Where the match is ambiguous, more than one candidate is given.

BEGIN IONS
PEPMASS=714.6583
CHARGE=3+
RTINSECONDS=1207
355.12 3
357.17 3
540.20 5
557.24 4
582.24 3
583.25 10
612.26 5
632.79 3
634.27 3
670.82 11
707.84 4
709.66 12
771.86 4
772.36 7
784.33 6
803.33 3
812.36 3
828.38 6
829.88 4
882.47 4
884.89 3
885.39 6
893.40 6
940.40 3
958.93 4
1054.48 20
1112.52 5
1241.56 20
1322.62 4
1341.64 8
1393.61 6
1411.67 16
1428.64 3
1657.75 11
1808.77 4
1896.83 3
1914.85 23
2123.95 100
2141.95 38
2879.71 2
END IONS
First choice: QVEQDMAVEDDGSHVANIGK
Conf.: 0.90
Chemical formula: C87H140N26O35S
Monoisotopic mass: 2140.9695 Da
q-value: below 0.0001
Neutral mass: 2140.953 Da
Order not fixed by the main ion series: Q1-V2, G12-K20
Ion assignments: b5-H2O 582.24 | y13++ 670.82 | y15++ 771.86 | y15++ M+1 772.36 | b7-H2O 784.33 | y9 882.47 | y17-NH3++ 884.89 | y17++ 893.40 | y11 1112.52 | y12 1241.56 | y13-H2O 1322.62 | y14 1411.67 | y16 1657.75 | y18-H2O 1896.83 | y18 1914.85 | prec 2141.95

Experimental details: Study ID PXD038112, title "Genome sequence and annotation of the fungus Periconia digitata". Biological source: Periconia digitata. Sample details: strain: Y3 (CNCM I-4278); material: mycelium. Digestion enzyme: trypsin. Spectra were acquired on timsTOF Pro.